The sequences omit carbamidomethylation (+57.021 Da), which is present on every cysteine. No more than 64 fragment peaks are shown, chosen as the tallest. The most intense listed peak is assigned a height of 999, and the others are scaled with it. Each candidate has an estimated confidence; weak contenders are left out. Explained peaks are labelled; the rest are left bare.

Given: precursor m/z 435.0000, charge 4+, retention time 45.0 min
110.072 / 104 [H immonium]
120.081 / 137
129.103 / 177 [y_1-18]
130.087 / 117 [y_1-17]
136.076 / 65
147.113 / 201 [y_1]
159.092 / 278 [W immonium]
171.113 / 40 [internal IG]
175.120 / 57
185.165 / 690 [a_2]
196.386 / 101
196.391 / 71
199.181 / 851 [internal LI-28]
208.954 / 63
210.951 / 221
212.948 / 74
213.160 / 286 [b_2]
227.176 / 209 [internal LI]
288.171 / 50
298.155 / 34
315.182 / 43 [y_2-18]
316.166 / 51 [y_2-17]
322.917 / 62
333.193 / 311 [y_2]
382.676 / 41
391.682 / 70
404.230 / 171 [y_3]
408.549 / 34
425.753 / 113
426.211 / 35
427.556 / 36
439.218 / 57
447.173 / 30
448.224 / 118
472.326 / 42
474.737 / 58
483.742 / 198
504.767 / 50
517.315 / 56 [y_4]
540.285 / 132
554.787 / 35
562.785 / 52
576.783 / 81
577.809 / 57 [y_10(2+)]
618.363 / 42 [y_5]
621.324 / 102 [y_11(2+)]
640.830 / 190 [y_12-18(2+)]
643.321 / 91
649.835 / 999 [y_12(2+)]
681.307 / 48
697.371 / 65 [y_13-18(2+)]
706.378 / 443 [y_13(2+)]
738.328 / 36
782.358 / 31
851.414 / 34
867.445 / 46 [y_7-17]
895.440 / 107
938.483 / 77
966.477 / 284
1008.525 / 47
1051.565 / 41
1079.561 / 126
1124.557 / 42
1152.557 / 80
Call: VLIIGSGGREHTLAWK
How sure: 0.90
Mods: none | Molecular formula: C79H129N23O21 | Theoretical neutral mass: 1735.9733 Da | Explained intensity: 64% | Cleavages seen: 10 of 15 | Protein match: Trifunctional purine biosynthetic protein adenosine-3 (GART, P22102) | Location: 5-20 | Species: Homo sapiens | Observed mass: 1735.971 Da

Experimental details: Sample organism: Homo sapiens. Sample conditions: strain: HEK293; material: cells; fraction: 13. The proteins were cleaved with trypsin. Note that fragmentation was by HCD.